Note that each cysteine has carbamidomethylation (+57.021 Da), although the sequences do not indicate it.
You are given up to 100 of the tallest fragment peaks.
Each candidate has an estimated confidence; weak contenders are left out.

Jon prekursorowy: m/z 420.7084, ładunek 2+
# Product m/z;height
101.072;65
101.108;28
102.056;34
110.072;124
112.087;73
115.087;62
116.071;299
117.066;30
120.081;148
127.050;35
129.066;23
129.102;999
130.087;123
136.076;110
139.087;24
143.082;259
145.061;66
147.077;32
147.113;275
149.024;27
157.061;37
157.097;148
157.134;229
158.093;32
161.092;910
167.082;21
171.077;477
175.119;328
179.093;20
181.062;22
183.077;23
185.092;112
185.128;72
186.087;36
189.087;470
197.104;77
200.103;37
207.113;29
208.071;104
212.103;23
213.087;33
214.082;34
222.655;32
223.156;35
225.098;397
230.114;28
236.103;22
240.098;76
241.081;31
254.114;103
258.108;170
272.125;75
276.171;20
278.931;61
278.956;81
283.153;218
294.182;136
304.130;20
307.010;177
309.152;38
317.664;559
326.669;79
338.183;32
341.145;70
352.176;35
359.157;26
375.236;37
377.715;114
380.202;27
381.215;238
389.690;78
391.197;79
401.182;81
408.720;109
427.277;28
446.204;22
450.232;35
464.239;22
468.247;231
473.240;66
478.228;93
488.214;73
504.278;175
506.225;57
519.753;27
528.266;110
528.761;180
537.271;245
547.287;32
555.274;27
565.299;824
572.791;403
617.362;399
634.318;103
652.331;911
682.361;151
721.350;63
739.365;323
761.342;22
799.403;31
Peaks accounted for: 147.11 is y1 +K | 294.18 is y2 +F | 381.22 is y3 +S | 468.25 is y4 +S | 565.30 is y5 +P | 283.15 is y5^2 | 652.33 is y6 +S | 326.67 is y6^2 | 739.37 is y7 +S | 189.09 is b2 +TS | 129.10 is y1-18 | 130.09 is y1-17 | 276.17 is y2-18 | 450.23 is y4-18 | 547.29 is y5-18 | 634.32 is y6-18 | 317.66 is y6-18^2 | 721.35 is y7-18 | 171.08 is b2-18 | 258.11 is b3-18 | 161.09 is a2 | 157.10 is int. SP-28 | 167.08 is int. SP-18 | 185.09 is int. SP | 254.11 is int. SSP-18 | 272.13 is int. SSP | 359.16 is int. SSPS | 101.11 is immonium K | 120.08 is immonium F
Sequence: TSSPSSFK
Posterior probability: 99%
Modified residues: none; Theoretical neutral mass: 839.4025 Da; Precursor error: -0.3 ppm; Intensity explained: 56%; Bond coverage: 7 of 7; Source protein: Centrosome-associated protein ALMS1 (ALMS1, Q8TCU4); Position in protein: 2768-2775; Organism: Homo sapiens; Neutral mass: 839.402 Da

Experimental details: Sample from Homo sapiens. Experimental condition: material: ejaculated spermatozoa. Proteins were digested with trypsin. Fragmented by HCD.